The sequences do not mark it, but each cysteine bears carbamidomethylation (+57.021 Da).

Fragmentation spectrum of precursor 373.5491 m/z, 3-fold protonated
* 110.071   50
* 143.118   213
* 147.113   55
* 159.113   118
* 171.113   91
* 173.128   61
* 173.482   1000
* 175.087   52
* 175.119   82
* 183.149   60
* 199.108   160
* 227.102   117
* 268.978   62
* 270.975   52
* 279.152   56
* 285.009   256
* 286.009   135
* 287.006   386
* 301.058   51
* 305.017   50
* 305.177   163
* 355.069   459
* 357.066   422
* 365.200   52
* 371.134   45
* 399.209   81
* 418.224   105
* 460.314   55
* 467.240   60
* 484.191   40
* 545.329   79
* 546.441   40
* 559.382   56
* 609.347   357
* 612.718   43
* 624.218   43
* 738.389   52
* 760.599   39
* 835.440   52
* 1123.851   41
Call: AVLPEPLHSR
Probability: 0.99
Other possibilities: none in contention
Modifications: none | Molecular formula: C50H83N15O14 | Matched intensity: 24% | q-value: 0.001 | Protein: tRNA ligase phosphodiesterase domain-containing protein (CHLRE_07g352800v5, A0A2K3DLH3) | Position in protein: 1246-1255 | Protein's organism: Chlamydomonas reinhardtii | Neutral mass: 1117.625 Da | Order not shown by the fragments: A1-V2, P6-L7, H8-S9
Fragment ions:
ion	m/z
imm H	110.07
a2+	143.12
b2+	171.11
y1+	175.12
y7+++	279.15
y5++	305.18
y3+	399.21
y7++	418.22
y5+	609.35
y6+	738.39
y7+	835.44

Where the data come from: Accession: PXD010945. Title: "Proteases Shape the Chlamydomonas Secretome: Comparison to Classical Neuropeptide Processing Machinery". The specimen is from Chlamydomonas reinhardtii. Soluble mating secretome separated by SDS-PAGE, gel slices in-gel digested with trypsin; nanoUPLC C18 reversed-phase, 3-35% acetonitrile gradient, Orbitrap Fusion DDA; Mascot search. Recorded for this sample: material: soluble secretome of mating gametes; extract: SDS-PAGE gel slice, tryptic digest. The enzyme used for digestion was trypsin. The spectra come from Orbitrap Fusion, and fragmentation was by HCD.